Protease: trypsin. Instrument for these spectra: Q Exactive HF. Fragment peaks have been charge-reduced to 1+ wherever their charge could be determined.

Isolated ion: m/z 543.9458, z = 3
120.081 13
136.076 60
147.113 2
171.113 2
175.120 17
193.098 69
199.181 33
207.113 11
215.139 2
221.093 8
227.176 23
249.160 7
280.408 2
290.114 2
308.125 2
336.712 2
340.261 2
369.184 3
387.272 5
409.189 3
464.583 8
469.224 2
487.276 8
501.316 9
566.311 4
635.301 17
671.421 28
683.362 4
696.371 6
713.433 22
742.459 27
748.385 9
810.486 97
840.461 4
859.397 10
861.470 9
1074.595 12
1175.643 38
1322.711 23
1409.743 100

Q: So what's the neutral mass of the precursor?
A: 1628.816 Da = 3 × (m/z − 1.00728).

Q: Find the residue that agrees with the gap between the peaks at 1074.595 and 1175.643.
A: The spacing comes out at 101.048. That corresponds to threonine (T), residue mass 101.048.

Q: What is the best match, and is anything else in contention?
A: GYSFTTTAEREIVR - 99%

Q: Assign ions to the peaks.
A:
1409.743  y12
193.098  a2
136.076  immonium Y
1175.643  y10
1322.711  y11
175.120  y1
120.081  immonium F
1074.595  y9
487.276  y8(2+)
221.093  b2
696.371  y12-H2O(2+)
387.272  y3
308.125  b3
336.712  y5(2+)
290.114  b3-H2O

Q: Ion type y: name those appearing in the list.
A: y1, y3, y5, y8, y9, y10, y11 and y12.

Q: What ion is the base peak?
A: Identity of m/z 1409.743: y12 - the last 12 residues (SFTTTAEREIVR), charge 1+.